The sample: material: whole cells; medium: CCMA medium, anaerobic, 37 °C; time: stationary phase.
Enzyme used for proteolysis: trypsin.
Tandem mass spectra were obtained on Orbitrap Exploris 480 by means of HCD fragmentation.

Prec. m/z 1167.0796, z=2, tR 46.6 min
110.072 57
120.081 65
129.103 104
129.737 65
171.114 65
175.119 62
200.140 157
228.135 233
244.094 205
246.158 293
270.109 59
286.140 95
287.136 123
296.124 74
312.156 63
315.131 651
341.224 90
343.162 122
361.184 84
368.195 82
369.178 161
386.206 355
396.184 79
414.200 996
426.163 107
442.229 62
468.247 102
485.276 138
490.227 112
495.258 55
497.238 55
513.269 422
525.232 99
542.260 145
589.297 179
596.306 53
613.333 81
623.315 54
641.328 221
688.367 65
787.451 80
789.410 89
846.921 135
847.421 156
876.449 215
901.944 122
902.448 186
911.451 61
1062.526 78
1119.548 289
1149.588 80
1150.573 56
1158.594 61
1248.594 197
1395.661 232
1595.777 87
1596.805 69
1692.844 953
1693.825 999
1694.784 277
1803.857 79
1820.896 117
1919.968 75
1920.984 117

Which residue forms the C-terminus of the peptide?
Arginine, R.

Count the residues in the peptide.
Peptide length = 22 residues.

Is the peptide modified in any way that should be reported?
Nope.

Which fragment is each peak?
| m/z | ion |
|---|---|
| 175.12 | y1 |
| 246.16 | y2 |
| 361.18 | y3 |
| 490.23 | y4 |
| 589.30 | y5 |
| 688.37 | y6 |
| 789.41 | y7 |
| 876.45 | y8 |
| 1062.53 | y9 |
| 1119.55 | y10 |
| 1248.59 | y11 |
| 1395.66 | y12 |
| 1595.78 | y14 |
| 1692.84 | y15 |
| 846.92 | y15^2 |
| 1820.90 | y16 |
| 1919.97 | y17 |
| 244.09 | b3 |
| 315.13 | b4 |
| 414.20 | b5 |
| 513.27 | b6 |
| 641.33 | b7 |
| 1803.86 | y16-17 |
| 901.94 | y16-18^2 |
| 495.26 | b6-18 |
| 623.32 | b7-18 |
| 287.14 | a4 |
| 386.21 | a5 |
| 485.28 | a6 |
| 613.33 | a7 |
| 171.11 | internal AV |
| 200.14 | internal VQ-28 |
| 228.14 | internal VQ |
| 286.14 | internal DAV |
| 120.08 | F immonium |
| 847.42 | y15^2 M+1 |
| 902.45 | y16-18^2 M+1 |
| 1920.98 | y17 M+1 |

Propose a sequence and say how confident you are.
- GADAVVQPSLFEGWSTVVEDAR (prob. 99%)

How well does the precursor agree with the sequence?
+4.8 ppm, based on a calculated m/z of 1167.0740.

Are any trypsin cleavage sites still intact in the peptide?
There are none.